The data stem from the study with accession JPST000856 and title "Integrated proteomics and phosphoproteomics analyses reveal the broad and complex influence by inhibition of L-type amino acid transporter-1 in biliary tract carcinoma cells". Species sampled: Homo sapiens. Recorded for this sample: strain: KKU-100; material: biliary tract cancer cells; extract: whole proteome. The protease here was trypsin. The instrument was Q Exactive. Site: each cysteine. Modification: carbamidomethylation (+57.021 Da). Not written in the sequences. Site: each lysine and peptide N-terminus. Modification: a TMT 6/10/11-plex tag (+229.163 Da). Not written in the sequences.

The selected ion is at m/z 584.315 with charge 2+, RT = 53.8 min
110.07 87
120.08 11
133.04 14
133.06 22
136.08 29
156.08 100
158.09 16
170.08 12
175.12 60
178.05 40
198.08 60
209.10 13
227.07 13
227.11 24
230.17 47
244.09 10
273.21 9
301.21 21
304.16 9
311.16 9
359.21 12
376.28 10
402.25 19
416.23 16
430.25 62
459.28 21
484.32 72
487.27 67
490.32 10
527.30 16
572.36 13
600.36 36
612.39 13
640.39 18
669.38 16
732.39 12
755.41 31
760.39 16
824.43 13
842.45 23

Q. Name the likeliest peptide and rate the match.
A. AEPLN(deam)SVAH
Probability correct: 0.99

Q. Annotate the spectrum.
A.
imm(H)	110.07
y(1)	156.08
y(2)-H2O	209.10
y(2)	227.11
intact tag	230.17
a(1)	273.21
b(1)	301.21
a(2)	402.25
b(2)	430.25
b(3)	527.30
a(4)	612.39
b(4)	640.39
b(5)	755.41
b(6)-H2O	824.43
b(6)	842.45

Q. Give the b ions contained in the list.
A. b1, b2, b3, b4, b5 and b6.

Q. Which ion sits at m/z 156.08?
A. m/z 156.08: y(1), the last residue (H), charge 1+.

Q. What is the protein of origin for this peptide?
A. U6 snRNA-associated Sm-like protein LSm8 (LSM8, O95777), residues 88 to 96.

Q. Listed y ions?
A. y1 and y2.